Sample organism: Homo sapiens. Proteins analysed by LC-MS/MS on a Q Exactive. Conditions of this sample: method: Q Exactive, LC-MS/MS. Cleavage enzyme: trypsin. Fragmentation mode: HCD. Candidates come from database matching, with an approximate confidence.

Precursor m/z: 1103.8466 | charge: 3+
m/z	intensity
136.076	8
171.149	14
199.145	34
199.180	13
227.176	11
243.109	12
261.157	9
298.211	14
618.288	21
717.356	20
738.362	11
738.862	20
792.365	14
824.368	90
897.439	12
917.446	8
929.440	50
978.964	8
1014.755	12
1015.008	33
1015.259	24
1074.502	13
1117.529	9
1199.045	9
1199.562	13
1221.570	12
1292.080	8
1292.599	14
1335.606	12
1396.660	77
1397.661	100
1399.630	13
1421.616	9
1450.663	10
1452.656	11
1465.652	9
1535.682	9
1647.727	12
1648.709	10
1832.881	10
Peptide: LLNQEEGEYYNVPIPEGDEEGNM[+15.9949]ELRQK
Assignment confidence: high, 90%
Modified residues: oxidation on M23
Formula: C141H217N37O53S
Error: +1.1 ppm
Source protein: Protein kinase C alpha type (PRKCA, P17252)
Observed mass: 3308.518 Da
Marked peaks:
| m/z | ion |
|---|---|
| 1421.62 | y12 |
| 1647.73 | y14 |
| 824.37 | y14++ |
| 929.44 | y16++ |
| 978.96 | y17++ |
| 1117.53 | y19++ |
| 1199.05 | y20++ |
| 1292.08 | y22++ |
| 227.18 | b2 |
| 1452.66 | b12 |
| 917.45 | y7-NH3 |
| 792.37 | y14-CH4SO++ |
| 897.44 | y16-CH4SO++ |
| 1335.61 | b11-H2O |
| 199.18 | a2 |
| 136.08 | imm. Y |